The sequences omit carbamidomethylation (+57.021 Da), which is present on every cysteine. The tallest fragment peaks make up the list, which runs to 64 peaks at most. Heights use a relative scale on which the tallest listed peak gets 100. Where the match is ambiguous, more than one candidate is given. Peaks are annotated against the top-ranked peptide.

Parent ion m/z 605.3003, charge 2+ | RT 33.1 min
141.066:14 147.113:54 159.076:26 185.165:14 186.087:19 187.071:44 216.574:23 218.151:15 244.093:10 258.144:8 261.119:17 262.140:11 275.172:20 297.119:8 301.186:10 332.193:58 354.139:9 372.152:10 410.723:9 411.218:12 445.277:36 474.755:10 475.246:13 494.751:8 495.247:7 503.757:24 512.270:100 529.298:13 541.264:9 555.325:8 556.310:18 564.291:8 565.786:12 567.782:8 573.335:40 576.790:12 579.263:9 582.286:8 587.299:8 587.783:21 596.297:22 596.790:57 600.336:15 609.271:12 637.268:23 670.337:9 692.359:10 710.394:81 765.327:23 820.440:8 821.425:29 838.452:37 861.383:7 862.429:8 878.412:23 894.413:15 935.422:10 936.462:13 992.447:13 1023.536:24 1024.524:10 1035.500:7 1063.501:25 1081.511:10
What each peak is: 147.113 = y_1, 218.151 = y_2, 275.172 = y_3, 332.193 = y_4, 445.277 = y_5, 573.335 = y_6, 710.394 = y_7, 838.452 = y_8, 1023.536 = y_10, 512.270 = y_10++, 576.790 = y_11++, 187.071 = b_2, 244.093 = b_3, 372.152 = b_4, 637.268 = b_6, 765.327 = b_7, 878.412 = b_8, 992.447 = b_10, 1063.501 = b_11, 258.144 = y_3-NH3, 556.310 = y_6-NH3, 821.425 = y_8-NH3, 411.218 = y_8-NH3++, 475.246 = y_9-NH3++, 503.757 = y_10-NH3++, 567.782 = y_11-H2O++, 354.139 = b_4-H2O, 861.383 = b_8-NH3, 159.076 = a_2, 609.271 = a_6, 1035.500 = a_11, 596.297 = prec-H2O++, 596.790 = prec-NH3++, 186.087 = int(GQ)
Sequence: GEGQQHQLGGAK (99%)
Mods: none
Mass error: -3.1 ppm
Share of listed intensity explained: 73%
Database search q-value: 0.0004
Protein: Fibrinogen gamma-B chain (FGG, P12799)
Observed mass: 1208.586 Da
Specificity: one end was not made by the enzyme

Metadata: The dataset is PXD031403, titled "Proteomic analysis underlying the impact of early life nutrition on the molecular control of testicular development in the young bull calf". organism=Bos taurus. Conditions of this sample: material: testes parenchyma. Proteins were cut into peptides with trypsin. The spectra come from Q Exactive, and fragmentation was by HCD.